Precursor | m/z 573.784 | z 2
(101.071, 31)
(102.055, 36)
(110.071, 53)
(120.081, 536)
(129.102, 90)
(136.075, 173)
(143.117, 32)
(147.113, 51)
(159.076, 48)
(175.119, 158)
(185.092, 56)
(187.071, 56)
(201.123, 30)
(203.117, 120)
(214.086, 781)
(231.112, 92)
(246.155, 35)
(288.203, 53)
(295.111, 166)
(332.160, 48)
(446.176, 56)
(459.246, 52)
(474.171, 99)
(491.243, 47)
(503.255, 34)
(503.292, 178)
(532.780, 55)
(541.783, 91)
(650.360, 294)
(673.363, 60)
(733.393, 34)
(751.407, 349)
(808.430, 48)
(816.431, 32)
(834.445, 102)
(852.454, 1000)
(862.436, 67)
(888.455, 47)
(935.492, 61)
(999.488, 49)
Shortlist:
1. FM[Oxidation]TTFSQLR 99%
Modified residues: oxidation on M2; Molecular formula: C51H79N13O15S; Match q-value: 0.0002; Neutral mass: 1145.553 Da; Order taken from the database: S6-Q7
Labelled peaks:
immonium Q 101.071
immonium F 120.081
y1 175.119
b2-CH4SO 231.112
y2 288.203
b2 295.111
b3-CH4SO 332.160
y8-H2O++ 491.243
y4 503.292
precursor-CH4SO++ 541.783
y5 650.360
y6-H2O 733.393
y6 751.407
y7-H2O 834.445
y7 852.454
y8-CH4SO 935.492
y8 999.488

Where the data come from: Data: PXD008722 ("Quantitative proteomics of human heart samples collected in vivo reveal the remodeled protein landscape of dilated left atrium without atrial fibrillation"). Taxon: Homo sapiens. Sample conditions: material: right atrium biopsy; clinical group: mitral valve regurgitation; fraction: 2. The peptides result from digestion with trypsin. Fragmentation by HCD; spectra measured on Q Exactive.